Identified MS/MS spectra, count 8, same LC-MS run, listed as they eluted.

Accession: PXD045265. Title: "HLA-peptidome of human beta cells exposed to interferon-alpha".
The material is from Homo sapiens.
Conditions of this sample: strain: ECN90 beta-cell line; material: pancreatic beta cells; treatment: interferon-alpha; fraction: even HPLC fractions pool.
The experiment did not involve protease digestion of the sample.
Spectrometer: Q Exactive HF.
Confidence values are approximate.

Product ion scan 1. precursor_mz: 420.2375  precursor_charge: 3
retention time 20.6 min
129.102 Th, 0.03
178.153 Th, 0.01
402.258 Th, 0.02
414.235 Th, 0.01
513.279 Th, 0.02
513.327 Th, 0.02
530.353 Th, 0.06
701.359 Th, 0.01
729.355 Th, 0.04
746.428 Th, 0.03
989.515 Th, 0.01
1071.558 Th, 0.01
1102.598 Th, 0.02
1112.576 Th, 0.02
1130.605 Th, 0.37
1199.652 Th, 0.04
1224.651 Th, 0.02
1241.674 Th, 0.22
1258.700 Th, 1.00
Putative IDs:
  RLNESEARRK (highly likely, 90%)
Modifications: none
Calculated mass: 1257.6902 Da
Explained intensity: 64%
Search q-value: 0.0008
Protein match: Serine/threonine-protein kinase SIK2 (SIK2, Q9H0K1)
Organism: Homo sapiens
Precursor neutral mass: 1257.691 Da
Fragment annotation:
| m/z | ion |
|---|---|
| 1258.70 | prec |
| 530.35 | y4 |
| 729.36 | b6 |
| 746.43 | y6 |
| 129.10 | y1-H2O |
| 513.28 | b4 |
| 513.33 | y4-NH3 |
| 1102.60 | y9 |
| 414.24 | prec-H2O³⁺ |
| 701.36 | a6 |
| 989.52 | y8 |

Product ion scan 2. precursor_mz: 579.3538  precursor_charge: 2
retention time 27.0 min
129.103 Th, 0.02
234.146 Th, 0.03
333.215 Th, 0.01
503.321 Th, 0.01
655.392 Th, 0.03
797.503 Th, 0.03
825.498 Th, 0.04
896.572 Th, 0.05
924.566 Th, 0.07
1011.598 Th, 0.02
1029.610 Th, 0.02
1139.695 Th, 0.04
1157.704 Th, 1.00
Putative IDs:
  RLAKADGIVSK (highly likely, 90%)
Modifications: none
Calculated mass: 1156.6928 Da
Explained intensity: 96%
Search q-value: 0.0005
Protein match: Small ribosomal subunit protein eS21 (RPS21, P63220)
Organism: Homo sapiens
Precursor neutral mass: 1156.693 Da
Fragment annotation:
| m/z | ion |
|---|---|
| 1157.70 | prec |
| 924.57 | b9 |
| 896.57 | a9 |
| 825.50 | b8 |
| 797.50 | a8 |
| 234.15 | y2 |
| 655.39 | b6 |
| 1011.60 | b10 |
| 129.10 | y1-H2O |
| 503.32 | y5 |
| 333.22 | y3 |

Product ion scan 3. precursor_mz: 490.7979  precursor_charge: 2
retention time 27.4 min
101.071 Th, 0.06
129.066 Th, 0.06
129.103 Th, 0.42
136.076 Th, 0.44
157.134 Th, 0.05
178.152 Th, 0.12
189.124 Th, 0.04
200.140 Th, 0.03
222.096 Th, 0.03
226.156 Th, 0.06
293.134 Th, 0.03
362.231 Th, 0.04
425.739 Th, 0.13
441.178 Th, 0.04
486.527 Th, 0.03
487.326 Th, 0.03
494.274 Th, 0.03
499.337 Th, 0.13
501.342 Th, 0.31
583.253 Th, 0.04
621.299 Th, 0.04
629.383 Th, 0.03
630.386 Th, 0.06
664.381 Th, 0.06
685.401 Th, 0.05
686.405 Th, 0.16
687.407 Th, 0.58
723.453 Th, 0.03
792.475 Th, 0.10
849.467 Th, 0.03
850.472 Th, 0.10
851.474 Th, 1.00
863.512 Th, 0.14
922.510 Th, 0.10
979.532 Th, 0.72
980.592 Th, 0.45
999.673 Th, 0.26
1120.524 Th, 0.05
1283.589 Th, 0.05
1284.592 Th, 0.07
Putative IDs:
  KEHVGLKAV (highly likely, 90%)
Modifications: none
Calculated mass: 979.5815 Da
Explained intensity: 15%
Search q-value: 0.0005
Protein match: Carbonic anhydrase-related protein (CA8, P35219)
Organism: Homo sapiens
Precursor neutral mass: 979.581 Da
Fragment annotation:
| m/z | ion |
|---|---|
| 980.59 | prec |
| 863.51 | b8 |
| 792.48 | b7 |
| 664.38 | b6 |
| 189.12 | y2 |
| 362.23 | y7²⁺ |
| 723.45 | y7 |
| 487.33 | y5 |
| 494.27 | b4 |

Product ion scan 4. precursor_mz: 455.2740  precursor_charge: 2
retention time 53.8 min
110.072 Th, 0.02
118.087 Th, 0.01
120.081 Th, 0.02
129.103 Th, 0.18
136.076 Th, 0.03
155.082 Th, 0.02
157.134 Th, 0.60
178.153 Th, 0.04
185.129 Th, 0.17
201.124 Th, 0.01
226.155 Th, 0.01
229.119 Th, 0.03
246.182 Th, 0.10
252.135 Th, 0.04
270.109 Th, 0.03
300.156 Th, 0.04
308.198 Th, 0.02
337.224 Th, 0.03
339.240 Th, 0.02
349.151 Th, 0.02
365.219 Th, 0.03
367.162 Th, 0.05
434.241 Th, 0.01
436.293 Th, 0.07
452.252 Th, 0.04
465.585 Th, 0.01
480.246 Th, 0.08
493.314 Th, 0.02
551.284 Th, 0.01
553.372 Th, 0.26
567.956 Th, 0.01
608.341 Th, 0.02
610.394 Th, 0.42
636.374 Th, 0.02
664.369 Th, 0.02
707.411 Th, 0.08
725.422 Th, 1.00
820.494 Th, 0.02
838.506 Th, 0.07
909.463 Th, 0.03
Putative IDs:
  ALDGPPIKV (almost certain, 99%)
Modifications: none
Calculated mass: 908.5331 Da
Explained intensity: 84%
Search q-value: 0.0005
Protein match: Guanine nucleotide-binding protein G(s) subunit alpha isoforms XLas (GNAS, Q5JWF2)
Organism: Homo sapiens
Precursor neutral mass: 908.533 Da
Fragment annotation:
| m/z | ion |
|---|---|
| 725.42 | y7 |
| 157.13 | a2 |
| 610.39 | y6 |
| 553.37 | y5 |
| 185.13 | b2 |
| 246.18 | y2 |
| 707.41 | y7-H2O |
| 436.29 | internal-PPIK |
| 838.51 | y8 |
| 367.16 | internal-DGPP |
| 300.16 | b3 |
| 252.14 | internal-GPP |
| 229.12 | internal-LD |
| 365.22 | internal-GPPI |
| 270.11 | internal-DGP |
| 308.20 | internal-PPI |
| 339.24 | internal-PIK |
| 636.37 | a7 |
| 664.37 | b7 |
| 820.49 | y8-H2O |
| 155.08 | internal-GP |
| 118.09 | y1 |
| 551.28 | b6 |
| 201.12 | internal-LD-CO |

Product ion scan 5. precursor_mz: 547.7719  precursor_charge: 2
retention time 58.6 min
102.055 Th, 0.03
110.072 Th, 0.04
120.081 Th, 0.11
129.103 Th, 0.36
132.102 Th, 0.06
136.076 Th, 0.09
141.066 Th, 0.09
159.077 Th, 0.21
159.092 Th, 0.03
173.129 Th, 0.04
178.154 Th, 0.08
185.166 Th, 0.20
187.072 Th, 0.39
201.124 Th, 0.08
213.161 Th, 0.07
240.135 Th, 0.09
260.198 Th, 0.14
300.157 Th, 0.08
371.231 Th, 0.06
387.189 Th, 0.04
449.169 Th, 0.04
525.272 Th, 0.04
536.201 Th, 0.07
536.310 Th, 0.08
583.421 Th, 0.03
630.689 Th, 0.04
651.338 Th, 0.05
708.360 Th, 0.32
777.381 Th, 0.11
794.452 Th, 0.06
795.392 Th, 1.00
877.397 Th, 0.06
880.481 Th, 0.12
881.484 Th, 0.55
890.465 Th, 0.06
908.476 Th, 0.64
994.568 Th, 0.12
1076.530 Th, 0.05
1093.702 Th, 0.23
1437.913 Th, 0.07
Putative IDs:
  GELSGDFEKL (almost certain, 99%)
Modifications: none
Calculated mass: 1093.5292 Da
Explained intensity: 59%
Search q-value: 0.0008
Protein match: Annexin A6 (ANXA6, P08133)
Organism: Homo sapiens
Precursor neutral mass: 1093.529 Da
Fragment annotation:
| m/z | ion |
|---|---|
| 795.39 | y7 |
| 908.48 | y8 |
| 187.07 | b2 |
| 708.36 | y6 |
| 159.08 | a2 |
| 260.20 | y2 |
| 120.08 | imm(F) |
| 777.38 | y7-H2O |
| 300.16 | b3 |
| 201.12 | internal-LS |
| 536.31 | y4 |
| 132.10 | y1 |
| 371.23 | y3-H2O |
| 890.47 | y8-H2O |
| 651.34 | y5 |
| 173.13 | internal-LS-CO |
| 449.17 | internal-GDFE |
| 387.19 | b4 |
| 102.06 | imm(E) |

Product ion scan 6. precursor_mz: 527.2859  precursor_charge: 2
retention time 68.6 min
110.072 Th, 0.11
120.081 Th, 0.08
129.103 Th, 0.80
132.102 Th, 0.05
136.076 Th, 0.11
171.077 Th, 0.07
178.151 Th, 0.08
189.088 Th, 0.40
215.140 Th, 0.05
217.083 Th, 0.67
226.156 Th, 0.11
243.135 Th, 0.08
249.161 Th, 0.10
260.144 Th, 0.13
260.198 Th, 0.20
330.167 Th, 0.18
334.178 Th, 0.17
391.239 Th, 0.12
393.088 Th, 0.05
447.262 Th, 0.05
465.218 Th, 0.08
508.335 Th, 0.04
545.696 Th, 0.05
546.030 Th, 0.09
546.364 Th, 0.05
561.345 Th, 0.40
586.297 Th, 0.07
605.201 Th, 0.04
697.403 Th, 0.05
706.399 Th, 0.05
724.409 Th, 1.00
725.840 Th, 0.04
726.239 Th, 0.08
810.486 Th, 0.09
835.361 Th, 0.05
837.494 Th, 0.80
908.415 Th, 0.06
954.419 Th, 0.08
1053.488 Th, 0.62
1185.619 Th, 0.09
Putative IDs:
  SEIYGLMKI (almost certain, 99%)
Modifications: none
Calculated mass: 1052.5576 Da
Explained intensity: 60%
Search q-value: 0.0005
Protein match: Glycerol kinase (GK, P32189)
Organism: Homo sapiens
Precursor neutral mass: 1052.557 Da
Fragment annotation:
| m/z | ion |
|---|---|
| 724.41 | y6 |
| 837.49 | y7 |
| 217.08 | b2 |
| 189.09 | a2 |
| 561.35 | y5 |
| 260.20 | y2 |
| 330.17 | b3 |
| 334.18 | internal-IYG |
| 260.14 | internal-MK |
| 391.24 | y3 |
| 136.08 | imm(Y) |
| 243.14 | internal-EI |
| 465.22 | internal-YGLM |
| 132.10 | y1 |
| 215.14 | internal-EI-CO |
| 447.26 | internal-IYGL |

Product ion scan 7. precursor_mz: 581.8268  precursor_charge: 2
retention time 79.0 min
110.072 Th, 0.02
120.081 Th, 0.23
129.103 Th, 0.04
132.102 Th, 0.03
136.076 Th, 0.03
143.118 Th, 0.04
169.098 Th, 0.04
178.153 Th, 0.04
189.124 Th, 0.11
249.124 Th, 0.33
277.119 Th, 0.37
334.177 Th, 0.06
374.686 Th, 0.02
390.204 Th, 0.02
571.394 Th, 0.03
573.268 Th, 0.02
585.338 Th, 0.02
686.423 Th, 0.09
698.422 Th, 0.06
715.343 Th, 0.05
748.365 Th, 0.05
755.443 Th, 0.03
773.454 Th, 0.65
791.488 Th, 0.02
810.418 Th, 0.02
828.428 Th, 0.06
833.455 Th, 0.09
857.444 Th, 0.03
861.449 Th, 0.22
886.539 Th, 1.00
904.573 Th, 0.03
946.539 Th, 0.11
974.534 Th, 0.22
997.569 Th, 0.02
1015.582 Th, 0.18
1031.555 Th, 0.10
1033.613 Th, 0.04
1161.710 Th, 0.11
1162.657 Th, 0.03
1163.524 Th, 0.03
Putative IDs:
  FEISDRLIGI (almost certain, 99%)
Modifications: none
Calculated mass: 1161.6394 Da
Explained intensity: 84%
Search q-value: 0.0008
Protein match: Structural maintenance of chromosomes protein 4 (SMC4, Q9NTJ3)
Organism: Homo sapiens
Precursor neutral mass: 1161.639 Da
Fragment annotation:
| m/z | ion |
|---|---|
| 886.54 | y8 |
| 773.45 | y7 |
| 277.12 | b2 |
| 249.12 | a2 |
| 120.08 | imm(F) |
| 861.45 | b7 |
| 974.53 | b8 |
| 1015.58 | y9 |
| 189.12 | y2 |
| 946.54 | a8 |
| 1031.56 | b9 |
| 833.46 | a7 |
| 686.42 | y6 |
| 748.37 | b6 |
| 571.39 | y5 |
| 755.44 | y7-H2O |
| 132.10 | y1 |
| 1162.66 | prec |
| 997.57 | y9-H2O |
| 390.20 | b3 |
| 374.69 | b6²⁺ |

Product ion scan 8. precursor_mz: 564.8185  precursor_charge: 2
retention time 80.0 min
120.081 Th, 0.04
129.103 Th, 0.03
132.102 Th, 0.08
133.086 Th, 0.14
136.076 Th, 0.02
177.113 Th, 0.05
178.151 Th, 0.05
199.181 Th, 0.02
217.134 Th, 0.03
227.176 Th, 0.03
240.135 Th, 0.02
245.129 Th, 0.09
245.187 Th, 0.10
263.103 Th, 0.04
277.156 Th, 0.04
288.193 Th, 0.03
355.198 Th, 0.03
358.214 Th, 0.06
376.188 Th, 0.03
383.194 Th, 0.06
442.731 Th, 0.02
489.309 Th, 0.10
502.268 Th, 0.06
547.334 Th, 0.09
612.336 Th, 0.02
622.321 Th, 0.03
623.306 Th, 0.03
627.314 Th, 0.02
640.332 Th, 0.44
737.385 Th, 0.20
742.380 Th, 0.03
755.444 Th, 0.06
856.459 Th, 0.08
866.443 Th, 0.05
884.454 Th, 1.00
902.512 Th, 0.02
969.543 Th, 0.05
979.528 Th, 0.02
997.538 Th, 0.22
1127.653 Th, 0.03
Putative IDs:
  KEPDGIPFIL (almost certain, 99%)
Modifications: none
Calculated mass: 1127.6227 Da
Explained intensity: 79%
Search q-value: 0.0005
Protein match: Rho GTPase-activating protein 29 (ARHGAP29, Q52LW3)
Organism: Homo sapiens
Precursor neutral mass: 1127.622 Da
Fragment annotation:
| m/z | ion |
|---|---|
| 884.45 | b8 |
| 640.33 | b6 |
| 997.54 | b9 |
| 737.39 | b7 |
| 245.19 | y2 |
| 489.31 | y4 |
| 245.13 | internal-PF |
| 132.10 | y1 |
| 856.46 | a8 |
| 383.19 | internal-PDGI |
| 358.21 | internal-IPF |
| 969.54 | a9 |
| 866.44 | b8-H2O |
| 120.08 | imm(F) |
| 217.13 | internal-PF-CO |
| 622.32 | b6-H2O |
| 227.18 | y2-H2O |
| 355.20 | b3 |
| 623.31 | b6-NH3 |
| 627.31 | internal-PDGIPF |
| 442.73 | b8²⁺ |
| 979.53 | b9-H2O |
| 612.34 | a6 |
| 240.14 | b2-H2O |